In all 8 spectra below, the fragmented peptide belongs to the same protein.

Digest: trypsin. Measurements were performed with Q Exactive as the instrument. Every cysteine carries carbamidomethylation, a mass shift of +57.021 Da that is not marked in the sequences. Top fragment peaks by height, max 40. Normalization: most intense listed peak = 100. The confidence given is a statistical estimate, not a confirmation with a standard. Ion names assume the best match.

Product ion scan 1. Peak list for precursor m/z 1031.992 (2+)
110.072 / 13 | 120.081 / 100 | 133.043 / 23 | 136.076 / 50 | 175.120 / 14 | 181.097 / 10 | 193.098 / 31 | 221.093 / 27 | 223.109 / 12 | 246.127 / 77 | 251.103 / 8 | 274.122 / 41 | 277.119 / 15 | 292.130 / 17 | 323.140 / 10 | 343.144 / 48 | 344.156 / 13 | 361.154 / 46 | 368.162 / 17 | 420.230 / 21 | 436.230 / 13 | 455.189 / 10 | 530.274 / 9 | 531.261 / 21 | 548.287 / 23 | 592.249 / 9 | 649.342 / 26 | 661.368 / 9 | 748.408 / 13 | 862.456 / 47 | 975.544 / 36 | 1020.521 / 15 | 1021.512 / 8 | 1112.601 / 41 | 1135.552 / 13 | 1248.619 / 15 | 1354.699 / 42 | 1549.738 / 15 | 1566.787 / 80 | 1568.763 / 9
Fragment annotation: imm(H) (110.072), imm(F) (120.081), imm(Y) (136.076), y1 (175.120), a2 (193.098), b2 (221.093), int(FE) (277.119), b3 (368.162), y3 (436.230), int(PDGGQ) (455.189), y9-NH3²⁺ (548.287), int(PDGGQH) (592.249), y5 (649.342), y6 (748.408), y7 (862.456), y8 (975.544), y9 (1112.601), y12 (1354.699), y14-NH3 (1549.738), y14 (1566.787)
Best candidate: GYFEPDGGQHLNVNVFNR
Match probability: 0.99
Next best: none close

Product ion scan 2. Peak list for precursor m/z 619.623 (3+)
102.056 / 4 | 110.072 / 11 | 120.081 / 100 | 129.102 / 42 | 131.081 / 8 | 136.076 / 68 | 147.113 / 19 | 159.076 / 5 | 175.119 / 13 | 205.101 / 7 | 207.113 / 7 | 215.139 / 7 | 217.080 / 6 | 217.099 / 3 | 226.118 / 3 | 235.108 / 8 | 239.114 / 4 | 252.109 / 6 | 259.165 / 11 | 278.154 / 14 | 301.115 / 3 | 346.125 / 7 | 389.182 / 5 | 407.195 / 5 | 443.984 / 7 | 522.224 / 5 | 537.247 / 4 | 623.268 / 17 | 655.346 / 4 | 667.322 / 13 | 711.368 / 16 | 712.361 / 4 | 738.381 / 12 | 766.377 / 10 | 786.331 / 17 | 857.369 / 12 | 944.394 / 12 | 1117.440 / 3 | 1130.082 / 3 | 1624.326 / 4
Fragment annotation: imm(E) (102.056), imm(H) (110.072), imm(F) (120.081), y1-H2O (129.102), int(SA-CO) (131.081), imm(Y) (136.076), y1 (147.113), int(SA) (159.076), int(FS-CO) (207.113), int(TD) (217.080), int(FS-H2O) (217.099), int(FS) (235.108), int(TH) (239.114), int(HN) (252.109), y2 (278.154), int(NEG) (301.115), int(TDE) (346.125), y3-H2O (389.182), y3 (407.195), y4 (522.224), y5 (623.268), b6 (667.322), b7 (766.377), y6 (786.331), y7 (857.369), y8 (944.394)
Best candidate: KTHNEGVFSAYTDEMK
Match probability: 0.99
Next best: none close

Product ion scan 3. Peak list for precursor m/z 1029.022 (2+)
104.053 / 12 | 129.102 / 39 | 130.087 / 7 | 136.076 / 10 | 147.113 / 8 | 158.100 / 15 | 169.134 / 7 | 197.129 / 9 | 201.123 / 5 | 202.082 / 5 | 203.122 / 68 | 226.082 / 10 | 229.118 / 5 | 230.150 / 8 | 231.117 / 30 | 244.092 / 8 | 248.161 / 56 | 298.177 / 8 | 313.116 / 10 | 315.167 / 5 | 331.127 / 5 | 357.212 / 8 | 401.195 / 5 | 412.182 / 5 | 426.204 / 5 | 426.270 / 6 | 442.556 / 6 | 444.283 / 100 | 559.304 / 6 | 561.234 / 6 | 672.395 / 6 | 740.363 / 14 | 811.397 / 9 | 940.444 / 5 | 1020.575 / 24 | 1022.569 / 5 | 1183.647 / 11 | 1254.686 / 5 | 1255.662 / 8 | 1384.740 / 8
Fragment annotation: imm(M) (104.053), y1-H2O (129.102), y1-NH3 (130.087), imm(Y) (136.076), y1 (147.113), int(PV-CO) (169.134), int(PV) (197.129), int(SL) (201.123), int(NS) (202.082), a2 (203.122), int(EN-H2O) (226.082), int(VE) (229.118), y2-H2O (230.150), b2 (231.117), int(EN) (244.092), y2 (248.161), int(PVT) (298.177), int(ENS-H2O) (313.116), int(NSL) (315.167), int(ENS) (331.127), int(KLD) (357.212), y4-H2O (426.270), y4 (444.283), y5 (559.304), b5 (561.234), y6 (672.395), y9 (1020.575), y10 (1183.647), y11 (1254.686)
Best candidate: MVENSLEAYGYKLDPVTK
Match probability: 0.99
Next best: none close

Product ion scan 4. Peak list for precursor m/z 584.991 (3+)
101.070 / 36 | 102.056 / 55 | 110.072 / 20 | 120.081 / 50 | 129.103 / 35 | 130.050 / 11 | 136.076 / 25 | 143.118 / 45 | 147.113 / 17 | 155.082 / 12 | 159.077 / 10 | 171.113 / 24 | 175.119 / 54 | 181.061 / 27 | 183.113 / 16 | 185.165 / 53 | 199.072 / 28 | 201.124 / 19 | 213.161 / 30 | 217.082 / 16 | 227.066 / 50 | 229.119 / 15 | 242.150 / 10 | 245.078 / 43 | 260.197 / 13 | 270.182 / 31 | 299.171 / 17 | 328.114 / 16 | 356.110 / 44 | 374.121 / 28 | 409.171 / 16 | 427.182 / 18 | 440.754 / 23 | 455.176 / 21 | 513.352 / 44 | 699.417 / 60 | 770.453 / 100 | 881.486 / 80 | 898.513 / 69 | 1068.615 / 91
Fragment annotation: imm(Q) (101.070), a1 (102.056), int(GL-CO) (143.118), int(GL) (171.113), y1 (175.119), int(VI-CO) (185.165), int(EV-CO) (201.124), int(VI) (213.161), a2 (217.082), b2-H2O (227.066), int(EV) (229.119), int(LQ) (242.150), b2 (245.078), int(IVG) (270.182), int(GLQ) (299.171), b3-H2O (356.110), b3 (374.121), y8-H2O²⁺ (440.754), b4-H2O (455.176), y4 (513.352), y6 (699.417), y7 (770.453), y8-NH3 (881.486), y8 (898.513), y10 (1068.615)
Best candidate: EDEVIVGLQADAPLKR
Match probability: 0.99
Next best: none close

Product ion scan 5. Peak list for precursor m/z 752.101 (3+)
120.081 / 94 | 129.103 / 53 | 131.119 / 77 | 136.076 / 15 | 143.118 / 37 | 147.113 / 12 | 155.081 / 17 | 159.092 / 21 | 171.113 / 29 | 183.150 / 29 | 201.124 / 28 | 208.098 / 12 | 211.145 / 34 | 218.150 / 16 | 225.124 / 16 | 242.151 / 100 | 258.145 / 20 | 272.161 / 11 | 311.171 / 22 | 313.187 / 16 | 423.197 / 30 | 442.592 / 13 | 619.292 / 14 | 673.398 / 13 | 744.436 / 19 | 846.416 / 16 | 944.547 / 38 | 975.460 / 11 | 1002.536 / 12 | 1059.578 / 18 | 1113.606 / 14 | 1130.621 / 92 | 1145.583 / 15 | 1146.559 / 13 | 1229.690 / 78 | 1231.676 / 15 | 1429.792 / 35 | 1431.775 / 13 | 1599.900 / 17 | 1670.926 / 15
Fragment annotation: y1-H2O (129.103), int(GI-CO) (143.118), y1 (147.113), int(GI) (171.113), y2-NH3 (201.124), y2 (218.150), b2-NH3 (225.124), b2 (242.151), int(GLS) (258.145), int(TGI) (272.161), b3 (313.187), y6 (673.398), y7 (744.436), y9 (944.547), y10 (1059.578), y11-NH3 (1113.606), y11 (1130.621), y12 (1229.690), y14 (1429.792), y16 (1599.900), y17 (1670.926)
Best candidate: IQATGIAGLSIVADSLAAIRDAK
Match probability: 0.99
Next best: none close

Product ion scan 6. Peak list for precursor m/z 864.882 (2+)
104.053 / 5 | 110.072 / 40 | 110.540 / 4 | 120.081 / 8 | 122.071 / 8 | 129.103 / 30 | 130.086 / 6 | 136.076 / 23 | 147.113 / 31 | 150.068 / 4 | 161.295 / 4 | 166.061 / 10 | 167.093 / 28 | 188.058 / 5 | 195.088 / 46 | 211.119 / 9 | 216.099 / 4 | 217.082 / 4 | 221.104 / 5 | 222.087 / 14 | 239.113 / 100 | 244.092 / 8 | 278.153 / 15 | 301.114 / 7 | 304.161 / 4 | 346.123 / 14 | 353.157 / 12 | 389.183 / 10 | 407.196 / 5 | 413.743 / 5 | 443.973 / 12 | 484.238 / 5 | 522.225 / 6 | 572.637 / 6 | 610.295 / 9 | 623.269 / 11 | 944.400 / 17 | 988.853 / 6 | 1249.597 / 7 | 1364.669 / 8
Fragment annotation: imm(M) (104.053), imm(H) (110.072), imm(F) (120.081), y1-H2O (129.103), y1-NH3 (130.086), imm(Y) (136.076), y1 (147.113), a2 (211.119), int(NE-CO) (216.099), int(TD) (217.082), b2-H2O (221.104), b2 (239.113), int(NE) (244.092), y2 (278.153), int(NEG) (301.114), int(TDE) (346.123), b3 (353.157), y3-H2O (389.183), y3 (407.196), y4 (522.225), y5 (623.269), y8 (944.400)
Best candidate: THNEGVFSAYTDEMK
Match probability: 0.99
Next best: none close

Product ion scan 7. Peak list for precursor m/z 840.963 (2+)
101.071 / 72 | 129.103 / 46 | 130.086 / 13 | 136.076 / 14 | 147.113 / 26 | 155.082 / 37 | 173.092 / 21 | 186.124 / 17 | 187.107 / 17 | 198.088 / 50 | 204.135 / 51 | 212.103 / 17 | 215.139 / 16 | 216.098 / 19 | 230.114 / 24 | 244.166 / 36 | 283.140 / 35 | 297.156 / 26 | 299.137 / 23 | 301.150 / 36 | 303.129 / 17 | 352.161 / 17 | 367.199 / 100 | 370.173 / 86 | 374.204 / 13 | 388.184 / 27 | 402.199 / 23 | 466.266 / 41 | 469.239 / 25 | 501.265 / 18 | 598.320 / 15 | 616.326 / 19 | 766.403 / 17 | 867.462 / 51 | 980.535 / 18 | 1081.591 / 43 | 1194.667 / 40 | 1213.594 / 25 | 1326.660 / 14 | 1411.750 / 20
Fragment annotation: imm(Q) (101.071), y1-H2O (129.103), y1-NH3 (130.086), imm(Y) (136.076), y1 (147.113), b2-H2O (155.082), b2 (173.092), y2-H2O (186.124), y2-NH3 (187.107), int(QS-H2O) (198.088), y2 (204.135), int(TQ-H2O) (212.103), int(LT) (215.139), int(QS) (216.098), int(TQ) (230.114), b3-H2O (283.140), b3 (301.150), int(TSN) (303.129), y3 (367.199), b4-H2O (370.173), b4 (388.184), int(TSNV) (402.199), y4 (466.266), b5-H2O (469.239), y7 (766.403), y8 (867.462), y9 (980.535), y10 (1081.591), y11 (1194.667)
Best candidate: ATQSVLTITSNVVYGK
Match probability: 0.99
Next best: none close

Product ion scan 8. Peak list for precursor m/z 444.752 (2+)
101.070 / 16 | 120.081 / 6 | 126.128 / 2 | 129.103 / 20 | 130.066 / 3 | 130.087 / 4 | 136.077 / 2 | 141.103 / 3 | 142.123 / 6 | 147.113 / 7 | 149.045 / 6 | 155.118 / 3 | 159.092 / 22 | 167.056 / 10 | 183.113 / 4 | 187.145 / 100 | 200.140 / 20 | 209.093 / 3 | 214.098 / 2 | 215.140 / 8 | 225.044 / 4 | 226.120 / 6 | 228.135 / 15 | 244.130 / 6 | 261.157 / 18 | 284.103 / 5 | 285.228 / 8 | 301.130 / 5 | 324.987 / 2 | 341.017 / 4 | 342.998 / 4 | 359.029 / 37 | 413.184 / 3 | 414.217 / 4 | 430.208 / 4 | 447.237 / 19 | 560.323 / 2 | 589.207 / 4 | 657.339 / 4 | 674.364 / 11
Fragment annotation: y1-H2O (129.103), y1-NH3 (130.087), y1 (147.113), imm(W) (159.092), a2 (187.145), int(LN-CO) (200.140), b2 (215.140), int(LN) (228.135), y2-NH3 (244.130), y2 (261.157), int(WN) (301.130), int(NIW) (414.217), y3-NH3 (430.208), y3 (447.237), y4 (560.323), y5-NH3 (657.339), y5 (674.364)
Best candidate: TLNIWNK
Match probability: 0.99
Next best: none close

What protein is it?
Formate acetyltransferase (pflB, A0AAE6IX37, Treponema phagedenis).

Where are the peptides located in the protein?
TLNIWNK (47-53), EDEVIVGLQADAPLKR (88-103), MVENSLEAYGYKLDPVTK (113-130), KTHNEGVFSAYTDEMK (138-153), THNEGVFSAYTDEMK (139-153), IQATGIAGLSIVADSLAAIRDAK (512-534), ATQSVLTITSNVVYGK (590-605), GYFEPDGGQHLNVNVFNR (682-699).

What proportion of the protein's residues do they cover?
15% of the protein: 114 of 746 residues.